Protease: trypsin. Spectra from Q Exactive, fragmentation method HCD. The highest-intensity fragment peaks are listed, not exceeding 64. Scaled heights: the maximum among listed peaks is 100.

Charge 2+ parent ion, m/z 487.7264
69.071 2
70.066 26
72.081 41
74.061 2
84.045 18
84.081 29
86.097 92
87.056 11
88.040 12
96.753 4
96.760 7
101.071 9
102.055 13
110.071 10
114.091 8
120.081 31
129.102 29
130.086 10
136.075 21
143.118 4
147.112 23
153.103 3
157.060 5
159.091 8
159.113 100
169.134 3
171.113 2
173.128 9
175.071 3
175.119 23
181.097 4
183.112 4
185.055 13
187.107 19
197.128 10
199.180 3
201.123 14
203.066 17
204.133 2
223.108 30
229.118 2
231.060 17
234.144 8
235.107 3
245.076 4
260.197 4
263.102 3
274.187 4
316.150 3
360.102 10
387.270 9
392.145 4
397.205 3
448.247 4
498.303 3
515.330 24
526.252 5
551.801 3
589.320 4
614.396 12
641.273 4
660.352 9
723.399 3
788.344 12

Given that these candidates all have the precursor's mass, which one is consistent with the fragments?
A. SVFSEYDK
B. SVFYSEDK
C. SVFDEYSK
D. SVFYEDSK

Best fit: C
Matched ions (b and y): 4 for A, 4 for B, 7 for C and 5 for D.

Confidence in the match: almost certain, 99%
Ions assigned: 72.081 is V immonium, 84.045 is E-H2O immonium, 84.081 is K-NH3 immonium, 88.040 is D immonium, 102.055 is E immonium, 120.081 is F immonium, 129.102 is y1-H2O, 130.086 is y1-NH3, 136.075 is Y immonium, 147.112 is y1, 159.113 is a2, 187.107 is b2, 234.144 is y2, 392.145 is internal-FDE, 397.205 is y3, 526.252 is y4, 641.273 is y5, 788.344 is y6